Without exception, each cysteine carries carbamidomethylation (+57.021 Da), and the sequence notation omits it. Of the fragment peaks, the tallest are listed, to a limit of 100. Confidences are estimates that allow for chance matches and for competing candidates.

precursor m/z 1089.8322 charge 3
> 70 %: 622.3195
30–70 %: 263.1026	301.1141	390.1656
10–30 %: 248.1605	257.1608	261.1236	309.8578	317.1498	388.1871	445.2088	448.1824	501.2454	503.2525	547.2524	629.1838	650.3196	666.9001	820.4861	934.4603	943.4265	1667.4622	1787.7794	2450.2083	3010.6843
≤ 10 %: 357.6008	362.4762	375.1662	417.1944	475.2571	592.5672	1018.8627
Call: FDAGGVPYELFMYDTGHAFTNPTNPNYTK
How sure: toss-up, 60%
Competing matches: nothing close
Observed mass: 3266.475 Da
Marked peaks:
- y2, 248.1605
- b2, 263.1026
- internal DAGG, 301.1141
- internal PNY, 375.1662
- internal PYE, 390.1656
- b5, 448.1824
- internal PYEL, 503.2525
- b6, 547.2524
- y5, 622.3195
- internal PYELF, 650.3196
- y8, 934.4603

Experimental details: For digestion, trypsin was used. Instrument for these spectra: Q Exactive.